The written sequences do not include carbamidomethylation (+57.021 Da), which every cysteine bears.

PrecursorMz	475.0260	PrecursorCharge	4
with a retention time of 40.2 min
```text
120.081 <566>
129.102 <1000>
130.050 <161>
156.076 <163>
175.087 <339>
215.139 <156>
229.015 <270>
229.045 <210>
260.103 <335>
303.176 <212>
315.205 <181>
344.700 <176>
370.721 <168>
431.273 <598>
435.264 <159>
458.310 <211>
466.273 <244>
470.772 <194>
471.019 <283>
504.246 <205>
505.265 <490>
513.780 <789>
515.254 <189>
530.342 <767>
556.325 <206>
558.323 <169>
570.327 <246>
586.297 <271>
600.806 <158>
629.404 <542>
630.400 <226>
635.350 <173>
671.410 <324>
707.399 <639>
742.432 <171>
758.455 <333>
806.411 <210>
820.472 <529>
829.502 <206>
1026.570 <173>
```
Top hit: KIRQEEIEIEVVQRK [0.90]
Modifications: none; Formula: C82H145N25O26; Calculated monoisotopic mass: 1896.0793 Da; Cleavages seen: 5 of 14; Species: Homo sapiens; Observed mass: 1896.075 Da; Stretches of unproven order: K1-E8, Q13-K15
Peak identities: y(3) +QRK (431.273) | y(4) +V (530.342) | y(5) +V (629.404) | y(5)(2+) (315.205) | y(6) +E (758.455) | b(8) (1026.570) | b(8)(2+) (513.780) | b(9)(2+) +I (570.327) | y(1)-18 (129.102) | y(6)-18(2+) (370.721) | b(8)-17(2+) (505.265) | p-17(4+) (470.772) | p-17(4+) 13C (471.019)

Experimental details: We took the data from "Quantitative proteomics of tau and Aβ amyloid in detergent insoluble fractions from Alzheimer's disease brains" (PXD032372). The sample material stems from Homo sapiens. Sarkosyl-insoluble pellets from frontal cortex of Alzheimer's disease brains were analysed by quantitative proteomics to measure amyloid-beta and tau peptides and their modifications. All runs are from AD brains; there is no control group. Sample conditions: material: frontal cortex; clinical group: Alzheimer's disease. Digestion of the proteins employed Lys-N. The peptide ions were fragmented by HCD; the mass spectrometer was Orbitrap Eclipse.